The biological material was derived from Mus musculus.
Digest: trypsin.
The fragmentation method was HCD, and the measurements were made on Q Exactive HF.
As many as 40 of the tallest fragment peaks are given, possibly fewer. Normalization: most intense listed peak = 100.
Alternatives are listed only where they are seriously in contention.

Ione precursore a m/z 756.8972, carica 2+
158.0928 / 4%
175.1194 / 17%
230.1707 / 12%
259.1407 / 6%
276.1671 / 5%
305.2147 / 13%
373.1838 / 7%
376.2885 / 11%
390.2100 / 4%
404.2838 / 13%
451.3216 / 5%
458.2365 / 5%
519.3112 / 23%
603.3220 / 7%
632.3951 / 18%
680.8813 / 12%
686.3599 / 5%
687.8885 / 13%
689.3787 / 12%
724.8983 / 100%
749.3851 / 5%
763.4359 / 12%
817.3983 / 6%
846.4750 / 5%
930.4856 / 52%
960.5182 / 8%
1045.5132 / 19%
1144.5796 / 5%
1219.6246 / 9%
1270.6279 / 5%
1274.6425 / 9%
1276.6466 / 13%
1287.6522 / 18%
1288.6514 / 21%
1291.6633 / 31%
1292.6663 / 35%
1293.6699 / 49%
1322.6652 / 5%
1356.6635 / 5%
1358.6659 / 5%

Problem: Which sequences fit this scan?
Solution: (tmtpro)-VDLMM(ox)NVNTR
Match probability: 0.95

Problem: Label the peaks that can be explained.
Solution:
ion	m/z
precursor-CH4SO^2	724.8983
y8-CH4SO	930.4856
b2	519.3112
y9-CH4SO	1045.5132
b3	632.3951
y1	175.1194
intact tag	305.2147
b1	404.2838
b4	763.4359
a1	376.2885
b8-H2O	1219.6246
b6-CH4SO	960.5182
y5	603.3220
y3-NH3	373.1838
y2-NH3	259.1407
y7-CH4SO	817.3983
b5-CH4SO	846.4750
y6-CH4SO	686.3599
y2	276.1671
y1-NH3	158.0928
y3	390.2100

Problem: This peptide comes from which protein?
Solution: Hydroxysteroid dehydrogenase-like protein 2 (Hsdl2, Q2TPA8), residues 118 to 127 (not unique: other genes encoding it, 1).

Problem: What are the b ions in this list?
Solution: b1, b2, b3 and b4.